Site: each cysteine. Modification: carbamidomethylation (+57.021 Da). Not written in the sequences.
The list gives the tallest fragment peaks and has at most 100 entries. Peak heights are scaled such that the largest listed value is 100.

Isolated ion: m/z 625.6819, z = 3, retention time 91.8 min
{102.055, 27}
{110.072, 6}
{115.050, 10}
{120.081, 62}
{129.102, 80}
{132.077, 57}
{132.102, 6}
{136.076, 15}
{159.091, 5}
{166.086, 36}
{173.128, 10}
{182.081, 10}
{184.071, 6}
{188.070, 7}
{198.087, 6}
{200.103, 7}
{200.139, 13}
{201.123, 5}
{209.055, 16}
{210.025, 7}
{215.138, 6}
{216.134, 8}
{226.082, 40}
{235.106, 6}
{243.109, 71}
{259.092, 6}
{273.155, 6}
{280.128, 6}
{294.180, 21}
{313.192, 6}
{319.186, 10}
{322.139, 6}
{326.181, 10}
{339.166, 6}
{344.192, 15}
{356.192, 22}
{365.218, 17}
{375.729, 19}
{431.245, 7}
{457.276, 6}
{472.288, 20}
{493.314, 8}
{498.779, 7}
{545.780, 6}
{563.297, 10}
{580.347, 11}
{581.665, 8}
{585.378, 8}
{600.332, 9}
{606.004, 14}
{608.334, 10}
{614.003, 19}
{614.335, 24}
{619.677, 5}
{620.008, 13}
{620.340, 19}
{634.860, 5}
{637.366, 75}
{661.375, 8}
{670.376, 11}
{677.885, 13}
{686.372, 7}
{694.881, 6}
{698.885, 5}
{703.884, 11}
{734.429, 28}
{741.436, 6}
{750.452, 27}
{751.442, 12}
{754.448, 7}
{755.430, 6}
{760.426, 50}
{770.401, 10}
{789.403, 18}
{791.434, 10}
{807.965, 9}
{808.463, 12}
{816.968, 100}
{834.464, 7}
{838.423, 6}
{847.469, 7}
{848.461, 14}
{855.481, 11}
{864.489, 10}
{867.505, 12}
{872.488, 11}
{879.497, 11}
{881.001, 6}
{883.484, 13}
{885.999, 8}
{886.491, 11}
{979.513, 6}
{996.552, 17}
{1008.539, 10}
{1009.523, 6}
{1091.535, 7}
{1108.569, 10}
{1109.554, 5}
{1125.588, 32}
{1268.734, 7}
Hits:
- NQLLRIEEELGSKAKF [0.99]
Chemical formula: C83H139N23O26
Calculated monoisotopic mass: 1874.0262 Da
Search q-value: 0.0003
Source protein: Alpha-enolase (ENO1, P06733)
Protein's organism: Homo sapiens
Measured neutral mass: 1874.024 Da
Order not fixed by the main ion series: I6-E7
Identified fragments: {"E immonium": 102.055, "F immonium": 120.081, "y1": 166.086, "int KA": 200.139, "int SK": 216.134, "b2-NH3": 226.082, "b2": 243.109, "int EE": 259.092, "int GSK": 273.155, "y2": 294.180, "b5++": 313.192, "y6++": 319.186, "b3-NH3": 339.166, "int GSKA": 344.192, "b3": 356.192, "y3": 365.218, "y7++": 375.729, "y8-H2O++": 431.245, "y4": 493.314, "b8++": 498.779, "b9++": 563.297, "y5": 580.347, "precursor-H2O+++": 619.677, "precursor-NH3+++": 620.008, "y6-NH3": 620.340, "y6": 637.366, "y12-H2O++": 694.881, "y12++": 703.884, "y7": 750.452, "y13++": 760.426, "b14++": 791.434, "y14-H2O++": 807.965, "y14-NH3++": 808.463, "y14++": 816.968, "b15++": 855.481, "b7": 867.505, "y15-NH3++": 872.488, "y8": 879.497, "y15++": 881.001, "b8-NH3": 979.513, "b8": 996.552, "y9": 1008.539, "b9-NH3": 1108.569, "b9": 1125.588}

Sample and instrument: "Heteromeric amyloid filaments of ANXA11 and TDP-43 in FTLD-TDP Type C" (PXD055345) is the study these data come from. Organism: Homo sapiens. The enzyme used for digestion was chymotrypsin. Acquired on Q Exactive Plus with HCD.